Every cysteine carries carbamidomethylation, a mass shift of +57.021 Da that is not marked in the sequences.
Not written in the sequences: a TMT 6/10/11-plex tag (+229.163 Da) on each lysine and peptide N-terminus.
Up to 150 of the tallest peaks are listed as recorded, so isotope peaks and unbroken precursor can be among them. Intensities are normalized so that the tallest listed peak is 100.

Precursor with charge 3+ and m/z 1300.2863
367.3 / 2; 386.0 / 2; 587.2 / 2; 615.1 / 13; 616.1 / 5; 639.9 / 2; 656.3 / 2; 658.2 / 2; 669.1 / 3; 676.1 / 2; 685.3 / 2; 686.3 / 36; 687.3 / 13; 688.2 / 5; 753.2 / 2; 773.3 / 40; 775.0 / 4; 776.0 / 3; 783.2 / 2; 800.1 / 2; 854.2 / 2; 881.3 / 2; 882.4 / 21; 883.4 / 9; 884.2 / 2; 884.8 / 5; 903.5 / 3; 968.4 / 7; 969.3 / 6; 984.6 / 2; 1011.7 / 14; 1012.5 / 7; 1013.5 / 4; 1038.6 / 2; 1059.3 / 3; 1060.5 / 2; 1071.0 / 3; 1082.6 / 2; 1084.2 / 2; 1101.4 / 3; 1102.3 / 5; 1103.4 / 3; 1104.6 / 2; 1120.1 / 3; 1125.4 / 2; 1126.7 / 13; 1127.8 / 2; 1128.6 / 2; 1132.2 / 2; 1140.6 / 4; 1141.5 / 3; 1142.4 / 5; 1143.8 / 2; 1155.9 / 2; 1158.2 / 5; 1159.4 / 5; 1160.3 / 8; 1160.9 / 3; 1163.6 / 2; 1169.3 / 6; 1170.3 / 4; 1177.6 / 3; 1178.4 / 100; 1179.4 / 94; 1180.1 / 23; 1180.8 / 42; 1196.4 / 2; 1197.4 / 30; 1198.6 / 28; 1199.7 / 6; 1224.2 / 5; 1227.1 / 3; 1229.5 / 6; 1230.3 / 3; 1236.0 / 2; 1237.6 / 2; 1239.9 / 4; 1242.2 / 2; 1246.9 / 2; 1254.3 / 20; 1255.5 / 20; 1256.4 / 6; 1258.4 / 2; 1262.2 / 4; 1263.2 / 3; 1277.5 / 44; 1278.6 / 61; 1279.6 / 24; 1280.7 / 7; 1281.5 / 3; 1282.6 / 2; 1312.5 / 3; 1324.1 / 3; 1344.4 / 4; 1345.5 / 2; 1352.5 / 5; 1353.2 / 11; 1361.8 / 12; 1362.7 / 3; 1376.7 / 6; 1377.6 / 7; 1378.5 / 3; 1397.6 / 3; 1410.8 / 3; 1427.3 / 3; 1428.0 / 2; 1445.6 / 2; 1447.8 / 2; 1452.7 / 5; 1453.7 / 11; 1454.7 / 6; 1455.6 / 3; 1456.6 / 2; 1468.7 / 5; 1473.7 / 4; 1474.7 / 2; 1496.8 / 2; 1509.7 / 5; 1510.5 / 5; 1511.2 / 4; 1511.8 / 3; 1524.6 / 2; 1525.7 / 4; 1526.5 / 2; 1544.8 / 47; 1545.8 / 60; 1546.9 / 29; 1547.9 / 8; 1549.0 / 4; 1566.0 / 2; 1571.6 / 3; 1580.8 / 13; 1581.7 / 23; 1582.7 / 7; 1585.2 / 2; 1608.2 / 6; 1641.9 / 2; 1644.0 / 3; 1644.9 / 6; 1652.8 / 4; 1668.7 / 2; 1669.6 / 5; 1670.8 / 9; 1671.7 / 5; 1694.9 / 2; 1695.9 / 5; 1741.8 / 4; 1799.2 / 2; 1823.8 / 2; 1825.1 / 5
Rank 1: QEQAPVEDAGPTGANEDDSDVPAVVPLSEYDAVER
Probability correct: 0.99
PTMs: only the fixed ones
Chemical formula: C162[13C]4H257N42[15N]O65
Monoisotopic mass: 3897.8231 Da
Mass error: +3.6 ppm
Matched intensity: 42%
Bonds covered: 15 of 34
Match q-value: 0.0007
Measured neutral mass: 3897.837 Da
Ion assignments: y8 968.4, y10 1178.4, y11 1277.5, y12 1376.7, y14 1544.8, y14^2 773.3, y23^2 1224.2, b3 615.1, b4 686.3, b5 783.2, b6 882.4, b7 1011.7, b8 1126.7, b9 1197.4, b10 1254.3, b12 1452.7, b14 1580.8, b3 iso1 616.1, b4 iso1 687.3, b6 iso1 883.4, b8 iso1 1127.8, y10 iso1 1179.4

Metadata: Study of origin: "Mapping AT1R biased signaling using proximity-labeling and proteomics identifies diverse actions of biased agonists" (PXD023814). Sample source (organism): Homo sapiens. The study maps proteins near the angiotensin II type 1 receptor (AT1R) after stimulation with six ligands of different bias (full agonist, partial agonist, G protein-biased and beta-arrestin-biased agonists) at 90 s, 10 min and 60 min, using APEX peroxidase proximity labeling in receptor-overexpressing cells. Biotinylated proteins were enriched and quantified by multiplexed TMT proteomics, with four independent experiments per time point. Recorded for this sample: material: cells (streptavidin-enriched proximity-labeled proteins); genotype: doxycycline-inducible AT1R-APEX overexpression; extract: biotin-streptavidin enrichment; method: TMT multiplexed labeling, Orbitrap. Proteins were digested with trypsin. Fragmentation used: CID. MS2 resolution: low (0.5 m/z tolerance).